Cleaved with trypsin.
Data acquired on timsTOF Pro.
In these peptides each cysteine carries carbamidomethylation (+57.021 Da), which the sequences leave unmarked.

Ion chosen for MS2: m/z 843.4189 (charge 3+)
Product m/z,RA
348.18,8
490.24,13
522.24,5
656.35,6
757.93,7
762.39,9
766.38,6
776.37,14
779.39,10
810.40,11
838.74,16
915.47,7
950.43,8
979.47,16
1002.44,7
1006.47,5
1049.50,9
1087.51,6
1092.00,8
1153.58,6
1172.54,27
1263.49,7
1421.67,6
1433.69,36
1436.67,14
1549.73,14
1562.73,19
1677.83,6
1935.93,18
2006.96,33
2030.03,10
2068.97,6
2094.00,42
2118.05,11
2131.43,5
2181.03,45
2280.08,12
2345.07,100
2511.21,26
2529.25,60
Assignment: ALYSSANM[Oxidation]LKPDEIAEM[Oxidation]IATAEK
Assignment confidence: 0.90
Chemical formula: C108H178N26O39S2 | Monoisotopic mass: 2527.2186 Da | Share of listed intensity explained: 45% | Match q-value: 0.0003 | Residues whose order the peaks leave open: A1-L2, N7-K10, P11-E13, A15-E16, M17-K23
Peaks accounted for: 490.24 (y9++), 766.38 (b14-H2O++), 779.39 (y7), 915.47 (y9-CH4SO), 950.43 (b9-NH3), 979.47 (y9), 1172.54 (y21++), 1433.69 (y13), 1436.67 (b13), 1549.73 (b14), 1935.93 (y17), 2006.96 (y18), 2094.00 (y19), 2181.03 (y20), 2280.08 (y21-CH4SO)